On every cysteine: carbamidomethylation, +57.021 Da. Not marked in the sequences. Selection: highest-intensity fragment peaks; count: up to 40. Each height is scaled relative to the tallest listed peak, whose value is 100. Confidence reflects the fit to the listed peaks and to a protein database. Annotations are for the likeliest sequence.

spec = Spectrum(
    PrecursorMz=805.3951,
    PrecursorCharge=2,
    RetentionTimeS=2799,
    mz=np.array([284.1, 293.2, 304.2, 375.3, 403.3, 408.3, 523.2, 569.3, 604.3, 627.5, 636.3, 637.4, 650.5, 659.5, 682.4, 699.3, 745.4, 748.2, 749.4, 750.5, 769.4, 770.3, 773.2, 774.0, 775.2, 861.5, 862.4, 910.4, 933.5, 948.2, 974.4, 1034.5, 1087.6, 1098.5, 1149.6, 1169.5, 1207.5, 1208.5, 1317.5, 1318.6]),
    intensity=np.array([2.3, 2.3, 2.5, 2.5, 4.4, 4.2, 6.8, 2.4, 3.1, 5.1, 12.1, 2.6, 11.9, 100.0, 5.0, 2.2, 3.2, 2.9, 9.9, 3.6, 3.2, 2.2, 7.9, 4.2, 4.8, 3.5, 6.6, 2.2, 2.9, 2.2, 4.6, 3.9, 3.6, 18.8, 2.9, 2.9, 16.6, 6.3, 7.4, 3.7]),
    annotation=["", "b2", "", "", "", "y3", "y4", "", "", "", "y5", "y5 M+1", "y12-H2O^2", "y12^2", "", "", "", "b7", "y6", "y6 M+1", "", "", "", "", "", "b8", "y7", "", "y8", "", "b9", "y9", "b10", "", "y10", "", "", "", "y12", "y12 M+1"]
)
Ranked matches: {"YEPADTALLLDNM[+15.9949]K": "99%"}
Mods: oxidation on M13
Molecular formula: C70H112N16O25S
Share of listed intensity explained: 65%
Bond coverage: 9 of 13
Protein: Anterior gradient protein 2 homolog (AGR2, O95994)
Residues: 152-165
Termini: one end was not made by the enzyme
Residues the ladder does not order: Y1-E2, P3-A4, N12-K14

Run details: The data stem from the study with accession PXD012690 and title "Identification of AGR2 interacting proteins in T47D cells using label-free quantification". The specimen is from Homo sapiens. Recorded for this sample: strain: T47D; material: cell lysate pull-down eluate; medium: DMEM high glucose with 10% fetal bovine serum. The proteins were cleaved with trypsin. Precursors were fragmented using CID; instrument: LTQ Orbitrap Velos. Expect fragment mass errors of up to 0.5 m/z.